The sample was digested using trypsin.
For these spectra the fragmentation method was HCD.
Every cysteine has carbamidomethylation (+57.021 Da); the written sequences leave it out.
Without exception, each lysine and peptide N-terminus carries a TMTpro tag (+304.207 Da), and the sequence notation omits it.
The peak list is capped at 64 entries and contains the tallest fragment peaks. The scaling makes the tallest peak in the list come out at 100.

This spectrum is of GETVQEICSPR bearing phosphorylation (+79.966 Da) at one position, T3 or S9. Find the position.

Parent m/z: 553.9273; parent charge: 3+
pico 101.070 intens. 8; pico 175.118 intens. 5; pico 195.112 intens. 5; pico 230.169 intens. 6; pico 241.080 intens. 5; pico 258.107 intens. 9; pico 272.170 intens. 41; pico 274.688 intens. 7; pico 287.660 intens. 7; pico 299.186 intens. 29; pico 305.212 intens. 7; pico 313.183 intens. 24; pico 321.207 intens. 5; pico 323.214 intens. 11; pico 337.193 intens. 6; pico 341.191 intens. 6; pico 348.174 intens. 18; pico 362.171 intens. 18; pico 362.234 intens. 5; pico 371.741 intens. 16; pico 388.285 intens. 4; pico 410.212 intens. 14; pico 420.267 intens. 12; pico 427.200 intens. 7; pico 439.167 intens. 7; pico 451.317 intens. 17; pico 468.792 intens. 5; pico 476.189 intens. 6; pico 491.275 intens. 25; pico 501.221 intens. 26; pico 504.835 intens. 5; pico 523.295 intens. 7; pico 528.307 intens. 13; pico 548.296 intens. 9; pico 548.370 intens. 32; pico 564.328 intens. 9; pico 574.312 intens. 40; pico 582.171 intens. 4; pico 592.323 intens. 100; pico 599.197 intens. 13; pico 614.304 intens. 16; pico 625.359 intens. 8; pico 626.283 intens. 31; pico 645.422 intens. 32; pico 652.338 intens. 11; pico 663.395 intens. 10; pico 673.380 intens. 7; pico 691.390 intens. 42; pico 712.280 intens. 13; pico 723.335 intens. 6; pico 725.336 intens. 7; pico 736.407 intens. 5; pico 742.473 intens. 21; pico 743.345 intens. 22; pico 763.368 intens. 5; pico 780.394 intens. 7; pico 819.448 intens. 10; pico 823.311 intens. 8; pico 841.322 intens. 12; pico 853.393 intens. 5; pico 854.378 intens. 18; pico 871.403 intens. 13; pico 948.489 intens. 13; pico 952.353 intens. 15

The site is S9: GETVQEICS[Phospho]PR. Modification at S9 explains b3 at 592.323, y4 at 599.197 and b4 at 691.390; modification at T3 does not.

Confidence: 99%
Peaks accounted for: 101.070 immonium Q; 175.118 y1; 258.107 int QE; 272.170 y2; 305.212 whole tag; 341.191 y3-H3PO4; 362.234 b1; 439.167 y3; 476.189 y7-H2O++; 491.275 b2; 501.221 y4-H3PO4; 564.328 a3; 574.312 b3-H2O; 582.171 y4-NH3; 592.323 b3; 599.197 y4; 614.304 y5-H3PO4; 663.395 a4; 673.380 b4-H2O; 691.390 b4; 712.280 y5; 743.345 y6-H3PO4; 819.448 b5; 823.311 y6-H2O; 841.322 y6; 871.403 y7-H3PO4; 948.489 b6; 952.353 y7-NH3